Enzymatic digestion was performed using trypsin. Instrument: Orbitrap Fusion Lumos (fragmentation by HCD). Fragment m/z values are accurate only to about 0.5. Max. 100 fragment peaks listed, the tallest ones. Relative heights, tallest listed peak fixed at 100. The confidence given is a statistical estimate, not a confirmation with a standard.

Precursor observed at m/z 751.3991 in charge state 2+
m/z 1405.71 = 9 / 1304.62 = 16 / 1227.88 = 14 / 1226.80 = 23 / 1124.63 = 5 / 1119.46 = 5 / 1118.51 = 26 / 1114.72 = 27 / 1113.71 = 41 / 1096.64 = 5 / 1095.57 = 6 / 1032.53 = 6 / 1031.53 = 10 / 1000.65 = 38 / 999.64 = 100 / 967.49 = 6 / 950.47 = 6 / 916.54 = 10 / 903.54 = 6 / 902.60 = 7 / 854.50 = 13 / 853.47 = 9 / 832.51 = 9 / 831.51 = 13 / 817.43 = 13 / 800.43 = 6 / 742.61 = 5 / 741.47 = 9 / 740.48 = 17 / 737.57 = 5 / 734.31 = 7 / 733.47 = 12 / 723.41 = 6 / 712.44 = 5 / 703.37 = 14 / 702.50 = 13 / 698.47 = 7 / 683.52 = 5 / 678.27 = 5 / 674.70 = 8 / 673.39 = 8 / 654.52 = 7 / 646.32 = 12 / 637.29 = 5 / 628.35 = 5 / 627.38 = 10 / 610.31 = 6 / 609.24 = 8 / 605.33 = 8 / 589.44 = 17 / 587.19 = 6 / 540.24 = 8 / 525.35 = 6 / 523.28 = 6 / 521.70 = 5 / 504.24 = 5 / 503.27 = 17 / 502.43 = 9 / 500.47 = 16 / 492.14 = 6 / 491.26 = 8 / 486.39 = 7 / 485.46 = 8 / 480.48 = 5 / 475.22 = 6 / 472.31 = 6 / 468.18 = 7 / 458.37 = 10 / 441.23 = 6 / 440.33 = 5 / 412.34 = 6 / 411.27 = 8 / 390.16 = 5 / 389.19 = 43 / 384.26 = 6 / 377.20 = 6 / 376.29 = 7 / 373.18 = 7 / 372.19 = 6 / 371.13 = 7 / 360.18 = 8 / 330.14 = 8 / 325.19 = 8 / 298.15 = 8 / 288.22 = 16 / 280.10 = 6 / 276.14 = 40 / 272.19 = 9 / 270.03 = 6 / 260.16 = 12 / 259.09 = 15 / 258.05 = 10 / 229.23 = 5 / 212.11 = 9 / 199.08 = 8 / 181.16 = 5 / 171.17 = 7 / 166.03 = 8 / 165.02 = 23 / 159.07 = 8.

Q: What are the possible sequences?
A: M(+15.99)QLNPAEISELIK - firm, 99%

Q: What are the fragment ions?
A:
502.43 → y(4)
589.44 → y(5)
702.50 → y(6)
831.51 → y(7)
902.60 → y(8)
999.64 → y(9)
500.47 → y(9)^2
1113.71 → y(10)
1226.80 → y(11)
276.14 → b(2)
389.19 → b(3)
503.27 → b(4)
800.43 → b(7)
1095.57 → y(10)-18
258.05 → b(2)-18
259.09 → b(2)-17
475.22 → a(4)
390.16 → b(3) iso1
504.24 → b(4) iso1
832.51 → y(7) iso1
1000.65 → y(9) iso1
1114.72 → y(10) iso1
1227.88 → y(11) iso1

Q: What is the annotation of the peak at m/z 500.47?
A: mz=500.47; ion=y(9)^2; description=the last 9 residues (PAEISELIK), charge 2+